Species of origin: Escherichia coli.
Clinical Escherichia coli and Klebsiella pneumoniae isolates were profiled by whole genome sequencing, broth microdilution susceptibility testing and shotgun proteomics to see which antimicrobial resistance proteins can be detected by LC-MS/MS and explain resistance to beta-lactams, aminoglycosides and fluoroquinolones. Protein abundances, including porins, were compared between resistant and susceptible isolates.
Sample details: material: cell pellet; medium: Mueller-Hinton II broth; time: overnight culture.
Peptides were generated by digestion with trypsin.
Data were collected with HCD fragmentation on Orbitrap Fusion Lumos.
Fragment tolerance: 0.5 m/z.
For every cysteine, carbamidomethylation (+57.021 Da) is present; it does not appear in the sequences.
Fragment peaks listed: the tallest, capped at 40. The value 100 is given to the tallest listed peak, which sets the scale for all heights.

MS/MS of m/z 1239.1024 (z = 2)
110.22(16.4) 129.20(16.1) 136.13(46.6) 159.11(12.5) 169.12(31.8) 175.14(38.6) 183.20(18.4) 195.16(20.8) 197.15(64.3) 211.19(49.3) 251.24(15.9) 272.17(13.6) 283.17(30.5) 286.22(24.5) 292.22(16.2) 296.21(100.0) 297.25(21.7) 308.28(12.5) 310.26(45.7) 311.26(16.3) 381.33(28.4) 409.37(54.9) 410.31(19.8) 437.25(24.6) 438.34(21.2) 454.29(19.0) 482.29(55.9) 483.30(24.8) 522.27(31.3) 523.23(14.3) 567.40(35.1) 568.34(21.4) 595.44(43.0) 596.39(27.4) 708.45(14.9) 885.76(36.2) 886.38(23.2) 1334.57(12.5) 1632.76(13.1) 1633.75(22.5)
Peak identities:
175.14  y1
522.27  y4
1632.76  y13
885.76  y14²⁺
211.19  b2
310.26  b3
409.37  b4
595.44  b5
708.45  b6
292.22  b3-H2O
183.20  a2
381.33  a4
567.40  a5
110.22  Imm-H
159.11  Imm-W
410.31  b4+i
523.23  y4+i
Proposed sequence: IPVVWIHGLECTCCTESFIR [good]
Modified residues: only the fixed ones; Calculated mass: 2476.1701 Da; Mass error: +8.1 ppm; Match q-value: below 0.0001; Taxon: Escherichia coli; Measured neutral mass: 2476.190 Da